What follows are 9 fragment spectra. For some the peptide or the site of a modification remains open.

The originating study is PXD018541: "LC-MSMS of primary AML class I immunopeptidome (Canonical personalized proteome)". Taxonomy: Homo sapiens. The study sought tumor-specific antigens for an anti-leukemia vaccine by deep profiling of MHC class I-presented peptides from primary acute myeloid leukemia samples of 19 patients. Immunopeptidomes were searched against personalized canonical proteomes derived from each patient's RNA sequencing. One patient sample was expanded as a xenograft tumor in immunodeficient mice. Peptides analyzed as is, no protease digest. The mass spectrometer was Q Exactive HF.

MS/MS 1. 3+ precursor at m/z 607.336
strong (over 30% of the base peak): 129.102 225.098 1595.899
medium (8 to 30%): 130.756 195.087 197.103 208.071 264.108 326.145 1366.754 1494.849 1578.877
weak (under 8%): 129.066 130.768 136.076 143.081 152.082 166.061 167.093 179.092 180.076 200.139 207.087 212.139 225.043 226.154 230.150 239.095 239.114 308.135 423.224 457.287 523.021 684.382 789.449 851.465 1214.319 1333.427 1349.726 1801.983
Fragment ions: b(2) = 225.098 | y(13) = 1595.899 | y(12) = 1494.849 | y(11) = 1366.754 | a(2) = 197.103 | b(3) = 326.145 | y(13)-17 = 1578.877 | int(KP) = 226.154 | b(3)-18 = 308.135 | b(2)-18 = 207.087 | int(HT) = 239.114 | y(11)-17 = 1349.726 | y(13)-18^2+ = 789.449 | y(7) = 851.465 | imm. Y = 136.076 | int(TK) = 230.150 | int(TK-18) = 212.139 | y(3) = 423.224
ID: SHTKPYVRSKGRKFE
Est. probability: 0.90

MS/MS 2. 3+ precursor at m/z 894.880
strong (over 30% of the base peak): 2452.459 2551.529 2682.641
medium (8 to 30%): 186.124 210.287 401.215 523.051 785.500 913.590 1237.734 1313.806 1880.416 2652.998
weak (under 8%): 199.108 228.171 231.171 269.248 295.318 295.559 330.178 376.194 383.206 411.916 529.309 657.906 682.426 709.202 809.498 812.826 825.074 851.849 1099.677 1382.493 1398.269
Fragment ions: parent = 2682.641 | b(23) = 2551.529 | b(22) = 2452.459 | b(9) = 913.590 | b(5) = 401.215 | b(8) = 785.500 | int(GK) = 186.124 | b(10) = 1099.677 | b(6) = 529.309 | b(4) = 330.178 | b(5)-18 = 383.206 | int(KV) = 228.171 | y(2) = 231.171 | b(12)^2+ = 657.906
ID: SGGKAKKKKWSKGKVRDKLNNLVL
Est. probability: 0.90

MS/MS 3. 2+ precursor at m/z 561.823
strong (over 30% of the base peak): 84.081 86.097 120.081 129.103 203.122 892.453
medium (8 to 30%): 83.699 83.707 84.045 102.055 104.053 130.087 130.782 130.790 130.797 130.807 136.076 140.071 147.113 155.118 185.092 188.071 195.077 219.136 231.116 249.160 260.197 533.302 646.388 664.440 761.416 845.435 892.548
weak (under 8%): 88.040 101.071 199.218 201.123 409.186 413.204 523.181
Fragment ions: imm. L/I = 86.097 | y(1)-18 = 129.103 | imm. K-17 = 84.081 | y(1) = 147.113 | imm. Y = 136.076 | y(5) = 664.440 | y(1)-17 = 130.087 | y(7) = 892.548 | a(1) = 102.055 | imm. E-18 = 84.045 | b(7)-18 = 845.435 | y(2) = 260.197 | imm. D = 88.040
ID: ETDLYKLLK
Est. probability: 0.99

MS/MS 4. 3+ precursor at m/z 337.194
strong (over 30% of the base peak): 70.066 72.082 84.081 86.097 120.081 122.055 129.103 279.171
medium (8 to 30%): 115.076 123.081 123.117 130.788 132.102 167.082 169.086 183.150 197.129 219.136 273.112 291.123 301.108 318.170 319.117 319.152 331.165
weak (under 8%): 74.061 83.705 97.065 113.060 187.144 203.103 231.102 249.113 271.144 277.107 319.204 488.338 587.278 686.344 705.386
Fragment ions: imm. L/I = 86.097 | y(1)-18 = 129.103 | imm. V = 72.082 | imm. P = 70.066 | imm. K-17 = 84.081 | a(2) = 183.150 | y(1)^2+ = 74.061 | y(5) = 587.278 | y(6) = 686.344
ID: LPLVDTHSK
Est. probability: 0.85

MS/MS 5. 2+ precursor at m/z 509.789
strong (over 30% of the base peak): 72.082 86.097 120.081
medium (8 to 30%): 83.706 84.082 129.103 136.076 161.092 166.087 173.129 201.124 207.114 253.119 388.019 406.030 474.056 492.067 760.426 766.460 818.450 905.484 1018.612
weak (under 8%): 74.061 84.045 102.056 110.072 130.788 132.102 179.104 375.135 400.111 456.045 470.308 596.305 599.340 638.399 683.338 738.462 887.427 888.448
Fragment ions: imm. L/I = 86.097 | imm. F = 120.081 | y(1) = 166.087 | b(7) = 766.460 | b(2) = 201.124 | y(2) = 253.119 | a(2) = 173.129 | y(8) = 905.484 | y(7) = 818.450 | imm. Q-17 = 84.045 | b(4) = 470.308 | a(7) = 738.462 | b(6) = 638.399 | y(8)-17 = 888.448
ID: ISLRPAQSF
Est. probability: 0.99

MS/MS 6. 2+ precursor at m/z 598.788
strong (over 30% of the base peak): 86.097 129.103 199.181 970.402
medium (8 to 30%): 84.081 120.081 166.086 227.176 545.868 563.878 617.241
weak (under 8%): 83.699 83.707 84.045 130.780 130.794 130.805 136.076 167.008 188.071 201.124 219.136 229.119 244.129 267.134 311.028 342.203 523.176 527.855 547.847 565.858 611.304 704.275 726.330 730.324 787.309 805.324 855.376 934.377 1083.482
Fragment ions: imm. L/I = 86.097 | a(2) = 199.181 | y(8) = 970.402 | imm. K-17 = 84.081 | imm. F = 120.081 | b(2) = 227.176 | y(1) = 166.086 | y(9) = 1083.482 | int(DK) = 244.129 | y(6) = 726.330 | y(7) = 855.376 | int(LD-28) = 201.124 | b(3) = 342.203 | y(2) = 267.134 | imm. E-18 = 84.045 | y(5) = 611.304 | int(LD) = 229.119
ID: ILDEDKESTF
Est. probability: 0.99

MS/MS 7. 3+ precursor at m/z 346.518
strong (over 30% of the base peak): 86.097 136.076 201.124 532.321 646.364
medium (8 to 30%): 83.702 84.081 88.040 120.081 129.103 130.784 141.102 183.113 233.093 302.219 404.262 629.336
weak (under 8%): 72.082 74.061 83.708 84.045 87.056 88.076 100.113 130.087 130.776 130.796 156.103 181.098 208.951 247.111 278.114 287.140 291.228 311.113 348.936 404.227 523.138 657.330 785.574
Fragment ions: imm. Y = 136.076 | a(2) = 201.124 | y(5) = 532.321 | imm. L/I = 86.097 | y(6) = 646.364 | imm. K-17 = 84.081 | y(6)-17 = 629.336 | a(1) = 88.040 | y(1)-18 = 129.103 | y(3) = 404.262 | int(YN) = 278.114 | y(1)-17 = 130.087 | imm. N = 87.056 | y(1)^2+ = 74.061
ID: DLYNGATRK
Est. probability: 0.98

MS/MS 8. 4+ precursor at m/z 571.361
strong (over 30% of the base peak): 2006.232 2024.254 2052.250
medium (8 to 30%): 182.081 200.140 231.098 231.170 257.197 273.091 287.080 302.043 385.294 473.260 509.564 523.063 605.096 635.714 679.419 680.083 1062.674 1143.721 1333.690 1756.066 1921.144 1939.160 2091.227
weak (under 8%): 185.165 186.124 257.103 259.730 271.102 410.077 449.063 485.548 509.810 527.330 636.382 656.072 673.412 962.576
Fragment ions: a(17) = 2024.254 | b(17) = 2052.250 | b(16)-18 = 1921.144 | b(16) = 1939.160 | y(2) = 231.170 | b(2) = 257.197 | b(3) = 385.294
ID: KKKKWSKGKVRDKLNNLVL
Est. probability: 0.60

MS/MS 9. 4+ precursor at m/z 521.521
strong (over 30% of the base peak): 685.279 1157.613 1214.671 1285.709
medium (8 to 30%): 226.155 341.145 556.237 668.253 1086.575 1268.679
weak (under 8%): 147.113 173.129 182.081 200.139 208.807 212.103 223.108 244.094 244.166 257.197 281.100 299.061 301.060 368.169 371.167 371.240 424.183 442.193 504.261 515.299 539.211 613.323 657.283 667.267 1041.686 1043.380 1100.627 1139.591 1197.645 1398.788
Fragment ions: y(11) = 1285.709 | b(6) = 685.279 | y(10) = 1214.671 | y(11)-17 = 1268.679 | b(6)-17 = 668.253 | b(5) = 556.237 | b(3) = 341.145 | y(12) = 1398.788 | b(2) = 212.103 | y(9) = 1100.627 | b(4) = 442.193 | y(10)-17 = 1197.645 | int(ANAN) = 371.167 | y(3)-17^2+ = 200.139 | int(NE) = 244.094 | b(5)-17 = 539.211 | b(4)-18 = 424.183 | y(1) = 147.113 | a(6) = 657.283 | y(8)^2+ = 515.299 | b(6)-18 = 667.267
ID: PNETNEIANANSRQQIRK
Est. probability: 0.99